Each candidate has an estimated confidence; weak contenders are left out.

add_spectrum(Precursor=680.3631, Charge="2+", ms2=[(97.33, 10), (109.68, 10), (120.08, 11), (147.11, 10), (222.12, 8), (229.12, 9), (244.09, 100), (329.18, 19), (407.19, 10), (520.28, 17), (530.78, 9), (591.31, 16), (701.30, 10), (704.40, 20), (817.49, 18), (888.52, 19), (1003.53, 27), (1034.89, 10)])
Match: AGDLDALLALMEK (99%)
Molecular formula: C59H102N14O20S
Precursor error: +0.1 ppm
Share of listed intensity explained: 74%
Cleavages seen: 9 of 12
From protein: GCN5-related N-acetyltransferase (NVIE_004800, A0A060HM74)
Location: 10-22
Taxon: Nitrososphaera viennensis
Neutral mass: 1358.712 Da
Order not shown by the fragments: A1-D3, M11-E12
Peak labels:
y1: 147.11
y3: 407.19
y4: 520.28
y5: 591.31
y6: 704.40
y7: 817.49
y8: 888.52
y9: 1003.53
b3: 244.09
int DL: 229.12

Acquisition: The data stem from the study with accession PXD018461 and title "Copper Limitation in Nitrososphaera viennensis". Sample source (organism): Nitrososphaera viennensis EN76. Protease for the digest: trypsin. What were the spectra measured on? Q Exactive Plus. The software merged each recognised isotope cluster into one peak at charge 1.